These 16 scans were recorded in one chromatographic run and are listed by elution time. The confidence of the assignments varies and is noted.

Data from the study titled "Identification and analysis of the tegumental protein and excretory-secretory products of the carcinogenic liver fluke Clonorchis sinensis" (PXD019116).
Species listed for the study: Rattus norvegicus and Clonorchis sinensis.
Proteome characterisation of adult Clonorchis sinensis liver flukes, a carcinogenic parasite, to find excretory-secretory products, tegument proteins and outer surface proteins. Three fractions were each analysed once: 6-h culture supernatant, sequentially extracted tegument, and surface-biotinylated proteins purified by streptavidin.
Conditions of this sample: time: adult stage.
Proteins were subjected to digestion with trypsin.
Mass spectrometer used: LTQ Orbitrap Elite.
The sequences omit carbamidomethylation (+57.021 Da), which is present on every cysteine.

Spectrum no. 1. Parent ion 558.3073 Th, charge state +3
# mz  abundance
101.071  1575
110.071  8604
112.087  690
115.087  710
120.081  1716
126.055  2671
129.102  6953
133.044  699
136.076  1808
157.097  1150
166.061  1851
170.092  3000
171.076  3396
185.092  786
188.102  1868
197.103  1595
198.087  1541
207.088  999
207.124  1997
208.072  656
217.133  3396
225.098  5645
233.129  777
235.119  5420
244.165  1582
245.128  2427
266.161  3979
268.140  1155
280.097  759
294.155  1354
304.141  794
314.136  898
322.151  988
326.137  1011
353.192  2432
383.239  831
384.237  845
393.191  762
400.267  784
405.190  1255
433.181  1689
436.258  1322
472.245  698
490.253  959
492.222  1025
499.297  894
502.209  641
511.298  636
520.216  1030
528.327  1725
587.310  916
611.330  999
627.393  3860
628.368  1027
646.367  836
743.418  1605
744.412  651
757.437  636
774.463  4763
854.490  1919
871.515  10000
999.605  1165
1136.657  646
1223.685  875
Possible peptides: unassigned
Observed mass: 1671.900 Da

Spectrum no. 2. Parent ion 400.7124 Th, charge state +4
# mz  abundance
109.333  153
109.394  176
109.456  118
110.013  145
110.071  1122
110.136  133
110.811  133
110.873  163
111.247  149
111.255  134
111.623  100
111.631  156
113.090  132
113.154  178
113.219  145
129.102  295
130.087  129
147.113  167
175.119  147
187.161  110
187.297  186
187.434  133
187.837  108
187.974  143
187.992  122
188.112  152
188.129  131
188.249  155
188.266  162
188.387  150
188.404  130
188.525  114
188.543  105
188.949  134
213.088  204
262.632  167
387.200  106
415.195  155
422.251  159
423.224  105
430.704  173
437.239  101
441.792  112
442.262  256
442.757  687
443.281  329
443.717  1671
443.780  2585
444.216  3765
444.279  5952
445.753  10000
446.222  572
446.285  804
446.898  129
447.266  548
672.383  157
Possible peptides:
1. REEHGPATLHPDIK	tentative, 60%
Observed mass: 1598.820 Da
Annotation:
* 110.07 = immonium H
* 129.10 = y1-H2O
* 130.09 = y1-NH3
* 147.11 = y1
* 387.20 = a3
* 415.20 = b3
* 430.70 = b8-H2O^2

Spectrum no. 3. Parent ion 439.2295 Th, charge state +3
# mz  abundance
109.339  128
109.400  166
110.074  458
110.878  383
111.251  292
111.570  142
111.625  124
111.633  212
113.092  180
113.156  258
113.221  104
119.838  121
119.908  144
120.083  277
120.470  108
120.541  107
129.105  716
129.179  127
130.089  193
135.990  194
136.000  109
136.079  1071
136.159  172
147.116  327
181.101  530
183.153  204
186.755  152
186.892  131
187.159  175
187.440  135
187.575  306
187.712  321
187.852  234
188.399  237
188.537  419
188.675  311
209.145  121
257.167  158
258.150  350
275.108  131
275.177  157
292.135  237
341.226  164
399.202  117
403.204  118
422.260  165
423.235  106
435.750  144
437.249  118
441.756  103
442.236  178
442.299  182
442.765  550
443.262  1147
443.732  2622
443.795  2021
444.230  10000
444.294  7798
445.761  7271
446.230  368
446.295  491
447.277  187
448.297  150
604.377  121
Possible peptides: no peptide assigned
Observed mass: 1314.667 Da

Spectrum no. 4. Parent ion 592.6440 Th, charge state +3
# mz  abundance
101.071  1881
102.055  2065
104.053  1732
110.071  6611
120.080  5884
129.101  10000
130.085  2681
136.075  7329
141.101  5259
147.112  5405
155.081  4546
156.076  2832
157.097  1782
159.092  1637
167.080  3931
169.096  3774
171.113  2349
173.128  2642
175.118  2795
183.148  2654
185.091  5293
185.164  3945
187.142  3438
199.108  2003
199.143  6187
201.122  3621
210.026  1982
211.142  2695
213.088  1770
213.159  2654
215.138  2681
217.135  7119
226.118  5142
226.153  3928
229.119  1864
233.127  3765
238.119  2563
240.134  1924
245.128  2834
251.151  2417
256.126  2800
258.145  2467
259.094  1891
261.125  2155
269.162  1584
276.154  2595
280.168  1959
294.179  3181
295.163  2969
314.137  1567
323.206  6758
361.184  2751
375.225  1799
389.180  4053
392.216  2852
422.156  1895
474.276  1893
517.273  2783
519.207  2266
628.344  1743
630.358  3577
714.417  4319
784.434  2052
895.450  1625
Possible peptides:
1. KPGAYLPGPYEEVVEK	firm, 99%
Cleavages seen: 8 of 15 | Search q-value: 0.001 | Observed mass: 1774.910 Da
Annotation:
* 102.06 = immonium E
* 129.10 = y1-H2O
* 130.09 = y1-NH3
* 136.08 = immonium Y
* 147.11 = y1
* 169.10 = b4-NH3^2
* 226.15 = b2
* 258.15 = y2-H2O
* 276.15 = y2
* 375.23 = y3
* 517.27 = b5
* 630.36 = b6
* 784.43 = b8
* 895.45 = y7

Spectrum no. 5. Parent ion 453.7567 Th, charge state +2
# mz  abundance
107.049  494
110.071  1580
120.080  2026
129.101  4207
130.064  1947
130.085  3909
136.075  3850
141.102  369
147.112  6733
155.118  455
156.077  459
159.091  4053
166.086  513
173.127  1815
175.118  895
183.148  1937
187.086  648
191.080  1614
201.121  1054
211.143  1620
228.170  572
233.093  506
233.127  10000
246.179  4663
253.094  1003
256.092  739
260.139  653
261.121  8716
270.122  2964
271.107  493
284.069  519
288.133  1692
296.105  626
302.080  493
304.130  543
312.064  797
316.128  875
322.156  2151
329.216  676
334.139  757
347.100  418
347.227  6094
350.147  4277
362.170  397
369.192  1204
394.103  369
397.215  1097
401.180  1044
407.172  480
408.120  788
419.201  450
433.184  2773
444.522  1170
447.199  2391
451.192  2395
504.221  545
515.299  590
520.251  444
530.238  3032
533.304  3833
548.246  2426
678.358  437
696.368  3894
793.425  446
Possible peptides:
1. LPYWTVK	firm, 99%
Cleavages seen: 6 of 6 | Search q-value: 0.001 | Observed mass: 905.499 Da
Annotation:
* 129.10 = y1-H2O
* 130.09 = y1-NH3
* 136.08 = immonium Y
* 147.11 = y1
* 159.09 = immonium W
* 183.15 = a2
* 211.14 = b2
* 228.17 = y2-H2O
* 246.18 = y2
* 329.22 = y3-H2O
* 347.23 = y3
* 397.22 = y6^2
* 433.18 = int. YWT-H2O
* 447.20 = int. PYW
* 451.19 = int. YWT
* 515.30 = y4-H2O
* 533.30 = y4
* 548.25 = int. PYWT
* 678.36 = y5-H2O
* 696.37 = y5
* 793.43 = y6

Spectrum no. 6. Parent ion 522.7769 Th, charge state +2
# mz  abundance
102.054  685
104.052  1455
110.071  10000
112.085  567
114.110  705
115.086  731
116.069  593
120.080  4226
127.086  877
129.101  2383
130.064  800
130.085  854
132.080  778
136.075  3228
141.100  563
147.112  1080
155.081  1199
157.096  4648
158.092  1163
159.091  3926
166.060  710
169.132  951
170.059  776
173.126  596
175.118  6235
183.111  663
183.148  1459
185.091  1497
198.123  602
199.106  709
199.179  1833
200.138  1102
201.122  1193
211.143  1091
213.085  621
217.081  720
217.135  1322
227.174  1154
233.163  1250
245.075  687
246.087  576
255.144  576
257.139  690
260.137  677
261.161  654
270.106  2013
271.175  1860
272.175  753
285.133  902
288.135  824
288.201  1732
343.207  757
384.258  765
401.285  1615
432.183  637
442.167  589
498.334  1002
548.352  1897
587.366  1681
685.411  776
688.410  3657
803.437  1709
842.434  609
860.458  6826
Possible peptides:
1. SPGDTWLIR	firm, 99%
Cleavages seen: 7 of 8 | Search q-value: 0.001 | Observed mass: 1043.539 Da
Annotation:
* 112.09 = immonium R-NH3
* 157.10 = a2
* 158.09 = y1-NH3
* 159.09 = immonium W
* 175.12 = y1
* 185.09 = b2
* 270.11 = int. PGD
* 271.18 = y2-NH3
* 288.20 = y2
* 384.26 = y3-NH3
* 401.29 = y3
* 587.37 = y4
* 688.41 = y5
* 803.44 = y6
* 860.46 = y7

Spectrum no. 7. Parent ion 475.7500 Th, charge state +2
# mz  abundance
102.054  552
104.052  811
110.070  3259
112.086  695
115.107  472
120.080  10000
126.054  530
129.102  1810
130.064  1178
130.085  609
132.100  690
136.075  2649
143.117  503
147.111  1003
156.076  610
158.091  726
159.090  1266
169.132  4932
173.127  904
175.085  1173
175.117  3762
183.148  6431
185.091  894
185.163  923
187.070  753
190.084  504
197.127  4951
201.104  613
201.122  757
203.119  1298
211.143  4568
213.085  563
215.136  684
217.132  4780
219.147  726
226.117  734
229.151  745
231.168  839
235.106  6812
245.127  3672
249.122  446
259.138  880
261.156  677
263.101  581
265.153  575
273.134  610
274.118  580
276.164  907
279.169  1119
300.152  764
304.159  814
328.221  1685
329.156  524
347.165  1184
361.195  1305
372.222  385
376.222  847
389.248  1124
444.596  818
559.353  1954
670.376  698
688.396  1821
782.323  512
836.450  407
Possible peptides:
1. DFEGLLTR	fair, 70%
Observed mass: 949.485 Da
Annotation:
* 102.05 = immonium E
* 112.09 = immonium R-NH3
* 120.08 = immonium F
* 158.09 = y1-NH3
* 175.12 = y1
* 235.11 = a2
* 259.14 = y2-NH3
* 263.10 = b2
* 276.16 = y2
* 300.15 = int. EGL
* 328.22 = int. LLT
* 372.22 = y3-NH3
* 389.25 = y3
* 559.35 = y5
* 670.38 = y6-H2O
* 688.40 = y6

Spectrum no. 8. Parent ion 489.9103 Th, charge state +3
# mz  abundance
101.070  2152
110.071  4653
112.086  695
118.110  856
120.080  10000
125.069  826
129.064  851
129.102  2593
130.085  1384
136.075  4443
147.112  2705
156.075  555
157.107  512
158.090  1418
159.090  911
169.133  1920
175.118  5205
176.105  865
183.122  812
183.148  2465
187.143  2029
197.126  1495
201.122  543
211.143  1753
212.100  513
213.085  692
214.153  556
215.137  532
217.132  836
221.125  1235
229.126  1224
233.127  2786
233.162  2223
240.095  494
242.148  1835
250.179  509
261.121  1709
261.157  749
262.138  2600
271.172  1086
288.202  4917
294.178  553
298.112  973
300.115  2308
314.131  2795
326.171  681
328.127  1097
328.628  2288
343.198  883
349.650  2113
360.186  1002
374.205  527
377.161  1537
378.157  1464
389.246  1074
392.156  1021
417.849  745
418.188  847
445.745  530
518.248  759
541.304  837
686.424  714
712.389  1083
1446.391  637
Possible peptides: no reliable match
Observed mass: 1466.709 Da

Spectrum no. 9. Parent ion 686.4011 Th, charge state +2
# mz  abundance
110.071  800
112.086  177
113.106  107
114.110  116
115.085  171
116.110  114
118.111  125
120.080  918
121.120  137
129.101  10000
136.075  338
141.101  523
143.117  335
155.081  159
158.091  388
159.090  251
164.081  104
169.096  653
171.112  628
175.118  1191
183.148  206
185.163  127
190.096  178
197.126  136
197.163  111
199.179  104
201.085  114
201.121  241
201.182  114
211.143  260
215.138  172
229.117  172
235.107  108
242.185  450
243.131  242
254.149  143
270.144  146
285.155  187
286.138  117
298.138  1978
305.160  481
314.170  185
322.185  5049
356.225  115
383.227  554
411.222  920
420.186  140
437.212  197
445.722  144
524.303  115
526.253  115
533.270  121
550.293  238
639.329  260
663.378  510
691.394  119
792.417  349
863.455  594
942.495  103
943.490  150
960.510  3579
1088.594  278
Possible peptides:
1. LGLKPAEIIDFR	firm, 99%
Cleavages seen: 10 of 11 | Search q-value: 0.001 | Observed mass: 1370.788 Da
Annotation:
* 112.09 = immonium R-NH3
* 120.08 = immonium F
* 141.10 = int. PA-CO
* 143.12 = a2
* 158.09 = y1-NH3
* 169.10 = int. PA
* 171.11 = b2
* 175.12 = y1
* 201.09 = int. AE
* 201.12 = int. ID-CO
* 215.14 = int. EI-CO
* 229.12 = int. ID
* 242.19 = int. LK
* 243.13 = int. EI
* 298.14 = int. PAE
* 305.16 = y2-NH3
* 314.17 = int. AEI
* 322.19 = y2
* 411.22 = int. PAEI
* 420.19 = y3-NH3
* 437.21 = y3
* 524.30 = int. PAEII
* 533.27 = y4-NH3
* 550.29 = y4
* 639.33 = int. PAEIID
* 663.38 = y5
* 792.42 = y6
* 863.46 = y7
* 942.50 = y8-H2O
* 943.49 = y8-NH3
* 960.51 = y8
* 1088.59 = y9

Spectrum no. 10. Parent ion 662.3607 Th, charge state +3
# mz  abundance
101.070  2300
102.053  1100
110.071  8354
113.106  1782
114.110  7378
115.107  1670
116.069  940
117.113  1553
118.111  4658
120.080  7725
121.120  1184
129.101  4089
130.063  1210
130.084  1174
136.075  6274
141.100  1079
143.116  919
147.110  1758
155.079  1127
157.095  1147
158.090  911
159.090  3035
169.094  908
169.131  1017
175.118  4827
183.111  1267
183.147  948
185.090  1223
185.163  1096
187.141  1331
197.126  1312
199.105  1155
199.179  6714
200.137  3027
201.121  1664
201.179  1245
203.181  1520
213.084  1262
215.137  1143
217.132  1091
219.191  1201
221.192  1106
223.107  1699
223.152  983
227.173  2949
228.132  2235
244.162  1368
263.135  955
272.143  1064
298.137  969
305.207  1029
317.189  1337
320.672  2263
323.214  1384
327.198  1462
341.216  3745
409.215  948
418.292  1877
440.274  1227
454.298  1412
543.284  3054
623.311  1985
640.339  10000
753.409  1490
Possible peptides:
1. LINIVYEGTTQLPPEAAR	good, 90%
Cleavages seen: 8 of 17 | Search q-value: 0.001 | Observed mass: 1984.060 Da
Annotation:
* 101.07 = immonium Q
* 102.05 = immonium E
* 136.08 = immonium Y
* 158.09 = y1-NH3
* 175.12 = y1
* 199.18 = a2
* 227.17 = b2
* 263.14 = y5-H2O^2
* 272.14 = y5^2
* 298.14 = int. PEA
* 317.19 = y3
* 320.67 = y6^2
* 327.20 = int. NIV
* 341.22 = b3
* 454.30 = b4
* 543.28 = y5
* 623.31 = y6-NH3
* 640.34 = y6
* 753.41 = y7

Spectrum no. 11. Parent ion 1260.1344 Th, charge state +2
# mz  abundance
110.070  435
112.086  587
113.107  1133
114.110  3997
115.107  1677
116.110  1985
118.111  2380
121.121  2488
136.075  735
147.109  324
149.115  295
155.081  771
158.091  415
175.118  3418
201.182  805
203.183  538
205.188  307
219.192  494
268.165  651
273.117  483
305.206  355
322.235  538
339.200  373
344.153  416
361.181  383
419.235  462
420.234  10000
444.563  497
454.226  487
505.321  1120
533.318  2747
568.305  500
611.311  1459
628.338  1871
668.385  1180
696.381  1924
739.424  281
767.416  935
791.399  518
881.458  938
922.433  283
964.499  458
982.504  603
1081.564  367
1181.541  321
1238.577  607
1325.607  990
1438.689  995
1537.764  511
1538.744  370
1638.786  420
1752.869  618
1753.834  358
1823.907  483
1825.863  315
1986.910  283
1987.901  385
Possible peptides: unidentified
Observed mass: 2518.254 Da

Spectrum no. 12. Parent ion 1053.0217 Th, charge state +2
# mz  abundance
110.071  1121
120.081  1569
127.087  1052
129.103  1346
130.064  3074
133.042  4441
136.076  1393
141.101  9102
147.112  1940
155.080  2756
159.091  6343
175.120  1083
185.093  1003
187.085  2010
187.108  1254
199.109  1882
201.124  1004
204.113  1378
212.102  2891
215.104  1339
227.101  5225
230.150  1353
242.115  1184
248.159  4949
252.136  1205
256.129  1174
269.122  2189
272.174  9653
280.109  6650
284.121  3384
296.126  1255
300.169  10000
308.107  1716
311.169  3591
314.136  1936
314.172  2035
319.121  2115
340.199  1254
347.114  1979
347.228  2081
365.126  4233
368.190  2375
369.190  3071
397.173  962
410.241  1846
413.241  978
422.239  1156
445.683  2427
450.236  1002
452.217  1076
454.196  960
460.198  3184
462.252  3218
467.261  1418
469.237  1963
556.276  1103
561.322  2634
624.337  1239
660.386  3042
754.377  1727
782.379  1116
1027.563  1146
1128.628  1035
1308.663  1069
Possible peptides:
1. IWCFGPESTGPNVVVDVTK	firm, 99%
Cleavages seen: 10 of 18 | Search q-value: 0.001 | Observed mass: 2104.029 Da
Annotation:
* 120.08 = immonium F
* 129.10 = y1-H2O
* 133.04 = immonium C(cam)
* 147.11 = y1
* 159.09 = immonium W
* 230.15 = y2-H2O
* 248.16 = y2
* 256.13 = int. TGP
* 269.12 = int. GPN
* 272.17 = a2
* 284.12 = int. GPE
* 300.17 = b2
* 311.17 = int. PNV
* 347.23 = y3
* 365.13 = int. CFG
* 368.19 = int. GPNV
* 460.20 = b3
* 462.25 = y4
* 561.32 = y5
* 660.39 = y6
* 1027.56 = y10
* 1128.63 = y11

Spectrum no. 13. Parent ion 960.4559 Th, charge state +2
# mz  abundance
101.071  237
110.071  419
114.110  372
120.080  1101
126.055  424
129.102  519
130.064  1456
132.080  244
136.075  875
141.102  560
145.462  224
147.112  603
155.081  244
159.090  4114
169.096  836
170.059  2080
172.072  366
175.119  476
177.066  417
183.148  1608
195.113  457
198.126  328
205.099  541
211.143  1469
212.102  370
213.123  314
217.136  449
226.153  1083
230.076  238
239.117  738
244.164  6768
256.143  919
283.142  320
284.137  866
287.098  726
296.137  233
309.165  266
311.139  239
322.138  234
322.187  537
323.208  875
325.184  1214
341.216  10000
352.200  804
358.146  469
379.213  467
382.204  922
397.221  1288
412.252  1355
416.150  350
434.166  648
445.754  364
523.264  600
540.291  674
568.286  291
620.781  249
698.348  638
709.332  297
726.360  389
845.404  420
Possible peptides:
1. WPLNGWSAYFGGGDAPPK	firm, 99%
Cleavages seen: 9 of 17 | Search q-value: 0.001 | Observed mass: 1918.897 Da
Annotation:
* 120.08 = immonium F
* 129.10 = y1-H2O
* 136.08 = immonium Y
* 141.10 = int. AP-CO
* 147.11 = y1
* 159.09 = immonium W
* 169.10 = int. AP
* 172.07 = int. NG
* 183.15 = int. PL-CO
* 195.11 = int. PP
* 211.14 = int. PL
* 226.15 = y2-H2O
* 230.08 = int. GGD
* 244.16 = y2
* 256.14 = a2
* 283.14 = int. YF-CO
* 284.14 = b2
* 287.10 = int. GGGD
* 311.14 = int. YF
* 322.14 = int. SAY
* 323.21 = y3-H2O
* 325.18 = int. PLN
* 341.22 = y3
* 358.15 = int. NGW
* 379.21 = b3-H2O
* 382.20 = int. PLNG
* 397.22 = b3
* 412.25 = y4
* 540.29 = a5
* 568.29 = b5
* 698.35 = y8
* 845.40 = y9

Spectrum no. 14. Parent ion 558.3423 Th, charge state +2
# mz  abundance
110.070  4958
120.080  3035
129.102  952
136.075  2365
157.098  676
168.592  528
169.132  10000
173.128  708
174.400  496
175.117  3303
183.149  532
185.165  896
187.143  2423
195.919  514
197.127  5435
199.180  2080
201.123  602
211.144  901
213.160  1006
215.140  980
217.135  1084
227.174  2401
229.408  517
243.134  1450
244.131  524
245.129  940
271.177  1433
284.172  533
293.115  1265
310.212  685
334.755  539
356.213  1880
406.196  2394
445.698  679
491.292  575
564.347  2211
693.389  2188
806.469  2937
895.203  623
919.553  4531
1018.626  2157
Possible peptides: no reliable match
Observed mass: 1114.670 Da

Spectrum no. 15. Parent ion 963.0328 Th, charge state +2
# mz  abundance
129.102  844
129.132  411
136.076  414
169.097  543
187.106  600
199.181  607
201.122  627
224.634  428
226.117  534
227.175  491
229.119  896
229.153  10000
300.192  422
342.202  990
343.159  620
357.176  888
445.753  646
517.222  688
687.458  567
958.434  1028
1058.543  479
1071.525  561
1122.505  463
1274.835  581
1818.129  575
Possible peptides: unknown
Observed mass: 1924.051 Da

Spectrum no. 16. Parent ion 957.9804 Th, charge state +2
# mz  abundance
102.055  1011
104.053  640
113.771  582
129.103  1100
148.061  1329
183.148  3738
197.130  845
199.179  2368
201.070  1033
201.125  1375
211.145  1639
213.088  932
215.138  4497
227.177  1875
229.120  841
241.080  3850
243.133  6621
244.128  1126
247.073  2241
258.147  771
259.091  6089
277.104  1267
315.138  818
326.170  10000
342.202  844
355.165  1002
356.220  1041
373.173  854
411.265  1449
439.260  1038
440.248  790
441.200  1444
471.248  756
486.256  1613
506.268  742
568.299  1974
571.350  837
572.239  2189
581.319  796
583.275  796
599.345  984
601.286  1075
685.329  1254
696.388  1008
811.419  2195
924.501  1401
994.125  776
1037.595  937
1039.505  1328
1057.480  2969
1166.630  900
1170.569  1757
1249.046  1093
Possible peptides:
1. MDPLDIEKDILELLEE	good, 90%
Cleavages seen: 7 of 15 | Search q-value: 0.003 | Observed mass: 1913.946 Da
Annotation:
* 102.06 = immonium E
* 104.05 = immonium M
* 148.06 = y1
* 247.07 = b2
* 259.09 = y2-H2O
* 277.10 = y2
* 326.17 = int. DPL
* 342.20 = int. LDI
* 356.22 = int. ILE
* 373.17 = int. EKD
* 441.20 = int. DPLD
* 471.25 = int. LDIE
* 486.26 = int. DIEK
* 568.30 = int. PLDIE
* 572.24 = b5
* 685.33 = b6
* 811.42 = b14-NH3^2
* 1057.48 = b9
* 1170.57 = b10